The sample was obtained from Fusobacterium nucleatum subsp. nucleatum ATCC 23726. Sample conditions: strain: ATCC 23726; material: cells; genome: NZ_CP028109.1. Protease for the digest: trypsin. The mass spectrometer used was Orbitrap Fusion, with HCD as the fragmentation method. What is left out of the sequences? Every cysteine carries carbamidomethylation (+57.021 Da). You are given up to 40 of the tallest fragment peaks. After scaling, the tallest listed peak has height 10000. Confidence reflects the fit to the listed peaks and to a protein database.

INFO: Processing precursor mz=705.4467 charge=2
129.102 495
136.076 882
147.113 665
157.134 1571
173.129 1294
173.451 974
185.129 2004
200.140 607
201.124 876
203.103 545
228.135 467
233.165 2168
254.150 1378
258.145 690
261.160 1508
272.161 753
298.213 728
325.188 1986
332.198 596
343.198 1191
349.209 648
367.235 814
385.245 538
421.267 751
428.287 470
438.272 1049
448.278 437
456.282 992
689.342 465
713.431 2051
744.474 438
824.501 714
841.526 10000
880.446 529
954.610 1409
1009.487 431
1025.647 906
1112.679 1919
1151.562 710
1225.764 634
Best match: ALLSAIPTINIRK (very high)
Elemental formula: C64H116N18O17
Theoretical neutral mass: 1408.8766 Da
Explained intensity: 67%
Cleavages seen: 7 of 12
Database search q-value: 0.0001
Protein's organism: Fusobacterium nucleatum
Measured neutral mass: 1408.879 Da
Order taken from the database: A1-L2, T8-R12
Fragment assignments: 841.526 y_7; 185.129 b_2; 1112.679 y_10; 157.134 a_2; 954.610 y_8; 254.150 int. LSA-H2O; 173.129 int. LS-CO; 438.272 b_5-H2O; 456.282 b_5; 1025.647 y_9; 201.124 int. LS; 367.235 b_4-H2O; 272.161 int. LSA; 421.267 y_7^2+; 298.213 b_3; 824.501 y_7-NH3; 147.113 y_1; 1225.764 y_11; 200.140 int. IN-CO; 385.245 b_4; 129.102 y_1-H2O; 428.287 a_5; 228.135 int. IN; 744.474 y_6
Likely co-fragmented peptide: LFAAETAMEVTTK (2+, m/z 706.36): 261.160 b_2; 332.198 b_3; 349.209 y_3; 448.278 y_4; 880.446 y_8; 1009.487 y_9; 1151.562 y_11